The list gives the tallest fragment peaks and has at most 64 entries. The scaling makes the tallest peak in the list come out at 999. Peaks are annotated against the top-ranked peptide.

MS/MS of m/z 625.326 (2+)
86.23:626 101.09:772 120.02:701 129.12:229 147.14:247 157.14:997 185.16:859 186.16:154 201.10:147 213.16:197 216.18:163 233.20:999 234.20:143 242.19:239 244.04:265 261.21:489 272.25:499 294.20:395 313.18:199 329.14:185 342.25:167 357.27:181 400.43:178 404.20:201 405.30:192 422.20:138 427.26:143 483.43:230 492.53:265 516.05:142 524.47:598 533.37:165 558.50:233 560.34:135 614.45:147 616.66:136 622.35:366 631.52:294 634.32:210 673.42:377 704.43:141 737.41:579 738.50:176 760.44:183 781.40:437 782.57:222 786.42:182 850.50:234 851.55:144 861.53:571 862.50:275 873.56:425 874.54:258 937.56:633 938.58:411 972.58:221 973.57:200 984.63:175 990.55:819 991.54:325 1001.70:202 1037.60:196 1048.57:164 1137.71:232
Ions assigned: {"147.14": "y1", "294.20": "y2", "422.20": "y3", "622.35": "y5", "737.41": "y6", "850.50": "y7", "937.56": "y8", "533.37": "y9^2+", "185.16": "b2", "313.18": "b3", "129.12": "y1-18", "404.20": "y3-18", "1048.57": "y9-17", "157.14": "a2", "616.66": "precursor-18^2+", "86.23": "Imm-L/I", "738.50": "y6 iso1", "851.55": "y7 iso1", "938.58": "y8 iso1"}
Assignment: ALQSLDSLQM(ox)K
Reliability: 0.99
Not ruled out: none in contention
Modified residues: oxidation on M10
Elemental formula: C52H92N14O19S
Intensity explained: 34%
Source protein: Uncharacterized protein (TGME49_234270, S8GEH3)
Position in protein: 1054-1064
Species: Toxoplasma gondii
Residues the ladder does not order: A1-L2, S7-L8

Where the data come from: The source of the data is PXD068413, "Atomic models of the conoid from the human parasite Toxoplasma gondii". Sample source (organism): Toxoplasma gondii. Digestion protease: trypsin. Note that the instrument was Orbitrap Eclipse. MS2 resolution: low (0.5 m/z tolerance).